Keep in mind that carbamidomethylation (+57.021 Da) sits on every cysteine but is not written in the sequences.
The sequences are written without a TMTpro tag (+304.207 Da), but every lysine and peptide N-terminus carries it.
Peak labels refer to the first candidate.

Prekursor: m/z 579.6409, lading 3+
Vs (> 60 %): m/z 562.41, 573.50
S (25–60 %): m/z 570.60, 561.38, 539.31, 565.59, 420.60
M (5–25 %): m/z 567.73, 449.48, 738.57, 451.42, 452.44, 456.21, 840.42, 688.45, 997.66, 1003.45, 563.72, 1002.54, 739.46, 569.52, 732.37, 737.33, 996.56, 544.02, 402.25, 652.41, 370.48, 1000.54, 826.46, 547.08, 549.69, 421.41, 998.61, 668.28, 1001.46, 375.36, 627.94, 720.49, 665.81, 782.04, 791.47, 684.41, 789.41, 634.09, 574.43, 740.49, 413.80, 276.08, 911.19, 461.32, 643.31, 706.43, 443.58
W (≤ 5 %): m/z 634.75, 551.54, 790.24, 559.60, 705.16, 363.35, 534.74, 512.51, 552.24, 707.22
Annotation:
m/z 402.25: y3
m/z 539.31: y4
m/z 652.41: y5
m/z 370.48: y6++
m/z 826.46: y7
m/z 413.80: y7++
m/z 449.48: y8++
m/z 643.31: y11++
m/z 565.59: b2
m/z 840.42: b4
m/z 668.28: b9++
m/z 732.37: b10++
m/z 782.04: b11++
m/z 573.50: precursor-H2O+++
Likeliest peptide: FICDASSLHQVR
Chance of being right: 99%
Other contenders: nothing close
Modified residues: only the fixed ones
Chemical formula: C69[13C]7H122N20[15N]2O22S
Mass error: +0.5 ppm
Cleavages seen: 10 of 11
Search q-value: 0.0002
From protein: Translational activator of cytochrome c oxidase 1 (TACO1, Q9BSH4)
Residues: 232-243
Protein's organism: Homo sapiens
Stretches of unproven order: C3-D4

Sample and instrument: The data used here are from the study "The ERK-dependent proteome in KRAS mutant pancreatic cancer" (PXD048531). Sampled organism(s): Homo sapiens. The study maps ERK-dependent protein and phosphosite changes in KRAS mutant pancreatic cancer cell lines treated with the selective ERK1/2 inhibitor SCH772984 or DMSO for 1 and 24 h. Each cell line forms one TMTpro 16-plex set (quadruplicates per condition and time), fractionated by high-pH reversed phase and analysed for global proteome and Fe-NTA/TiO2-enriched phosphoproteome. Sample details: material: cultured cells; health: pancreatic ductal adenocarcinoma (KRAS mutant); extract: total peptides (global proteome); multiplexed conditions: SCH772984 1 uM vs vehicle (DMSO), 1 h and 24 h; fraction: 8. Proteolytic enzyme: trypsin. MS2 spectra: CID, acquired on Orbitrap Fusion Lumos. MS2 resolution: low (0.5 m/z tolerance).